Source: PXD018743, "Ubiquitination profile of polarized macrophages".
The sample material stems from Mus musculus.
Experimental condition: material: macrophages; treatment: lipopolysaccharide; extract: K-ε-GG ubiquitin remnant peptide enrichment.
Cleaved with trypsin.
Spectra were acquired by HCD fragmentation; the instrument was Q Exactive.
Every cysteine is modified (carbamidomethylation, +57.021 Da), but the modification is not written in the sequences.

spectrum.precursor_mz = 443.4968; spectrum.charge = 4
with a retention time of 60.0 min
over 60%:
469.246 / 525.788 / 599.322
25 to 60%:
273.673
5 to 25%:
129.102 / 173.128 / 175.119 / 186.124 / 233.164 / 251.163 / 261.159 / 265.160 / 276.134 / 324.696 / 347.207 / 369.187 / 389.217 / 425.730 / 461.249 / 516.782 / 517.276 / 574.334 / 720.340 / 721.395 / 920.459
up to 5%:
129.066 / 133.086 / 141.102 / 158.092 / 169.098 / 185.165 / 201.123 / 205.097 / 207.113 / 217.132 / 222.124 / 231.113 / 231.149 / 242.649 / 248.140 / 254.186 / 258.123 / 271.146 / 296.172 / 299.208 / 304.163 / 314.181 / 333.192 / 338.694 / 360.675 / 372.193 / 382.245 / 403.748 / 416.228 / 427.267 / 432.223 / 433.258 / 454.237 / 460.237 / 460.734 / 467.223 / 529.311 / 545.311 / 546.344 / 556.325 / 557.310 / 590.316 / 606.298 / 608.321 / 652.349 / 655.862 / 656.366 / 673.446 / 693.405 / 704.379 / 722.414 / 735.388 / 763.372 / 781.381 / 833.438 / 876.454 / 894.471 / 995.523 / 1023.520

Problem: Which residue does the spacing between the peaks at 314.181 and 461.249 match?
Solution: Subtraction gives 147.068, which matches the residue mass of phenylalanine (F) (147.068).

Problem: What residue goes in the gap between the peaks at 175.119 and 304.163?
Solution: Delta = 129.044; match: glutamate (E) (residue mass 129.043).

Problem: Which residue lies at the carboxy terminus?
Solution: Arginine, i.e. R.

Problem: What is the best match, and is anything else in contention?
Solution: {"GKQFLFLSINRYER": 0.99}

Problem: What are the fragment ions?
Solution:
y7++: 469.246
y8++: 525.788
y9++: 599.322
y1: 175.119
b4: 461.249
internal LS-CO: 173.128
internal FL-CO: 233.164
y6++: 425.730
b5: 574.334
y5-NH3: 720.340
y7-NH3: 920.459
b2: 186.124
y5++: 369.187
y8-H2O++: 516.782
internal FL: 261.159
y8-NH3++: 517.276
b6: 721.395
internal QF: 276.134
internal QFL: 389.217
b3: 314.181
internal LS: 201.123
y9-H2O++: 590.316
a4: 433.258
y7-NH3++: 460.734
y3: 467.223
b5-NH3: 557.310
b3-H2O: 296.172
internal QF-CO: 248.140
y2: 304.163
b4-H2O++: 222.124
y10++ 13C: 656.366
b5-H2O: 556.325
y4-NH3: 606.298
b6-NH3: 704.379
y5-NH3++: 360.675
a6: 693.405
y1-NH3: 158.092
y10++: 655.862
b2-NH3: 169.098
y7-H2O++: 460.237

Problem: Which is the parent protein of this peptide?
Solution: Alpha-1,3/1,6-mannosyltransferase ALG2 (Alg2, Q9DBE8), residues 223 to 236.

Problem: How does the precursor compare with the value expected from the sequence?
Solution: Calc. m/z 443.4967, error +0.2 ppm.

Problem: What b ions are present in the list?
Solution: b2, b3, b4, b5 and b6.